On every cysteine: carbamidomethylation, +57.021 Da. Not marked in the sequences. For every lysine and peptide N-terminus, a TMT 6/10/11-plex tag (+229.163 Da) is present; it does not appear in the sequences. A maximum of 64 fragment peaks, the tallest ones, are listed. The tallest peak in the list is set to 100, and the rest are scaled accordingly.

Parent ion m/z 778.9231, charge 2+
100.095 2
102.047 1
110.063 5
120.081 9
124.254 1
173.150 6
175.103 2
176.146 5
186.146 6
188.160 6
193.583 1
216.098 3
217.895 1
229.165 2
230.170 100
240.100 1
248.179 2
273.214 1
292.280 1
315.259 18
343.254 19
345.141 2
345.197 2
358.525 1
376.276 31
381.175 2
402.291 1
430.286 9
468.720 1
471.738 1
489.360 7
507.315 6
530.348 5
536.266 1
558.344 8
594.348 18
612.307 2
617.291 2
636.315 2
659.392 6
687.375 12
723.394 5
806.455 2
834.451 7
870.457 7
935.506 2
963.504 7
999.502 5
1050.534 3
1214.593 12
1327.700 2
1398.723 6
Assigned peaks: cleaved tag 230.17; y1 376.28; b1 343.25; a1 315.26; y3 594.35; y8 1214.59; Imm-F 120.08; b2 430.29; b3 558.34; y5 870.46; b5 834.45; b6 963.50; y2 507.32; a3 530.35; y4 723.39; y6 999.50; b7 1050.53; internal-SQ 216.10; a6 935.51; a5 806.46; internal-SQE 345.14; a2 402.29
Peptide candidates:
#1 ISQEFESMK, 0.99
Mods: only the fixed ones
Calculated mass: 1555.8322 Da
Mass error: -0.3 ppm
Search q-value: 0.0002
Source protein: GRIP and coiled-coil domain-containing protein 2 (GCC2, Q8IWJ2)
Protein positions: 501-509
Measured neutral mass: 1555.832 Da
Order not fixed by the main ion series: none

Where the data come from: Material from Homo sapiens was analysed. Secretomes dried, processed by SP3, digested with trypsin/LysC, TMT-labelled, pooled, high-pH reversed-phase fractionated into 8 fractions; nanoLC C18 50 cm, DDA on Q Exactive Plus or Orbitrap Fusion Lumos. Sample conditions: material: secretome (cell culture supernatant). Enzyme: trypsin.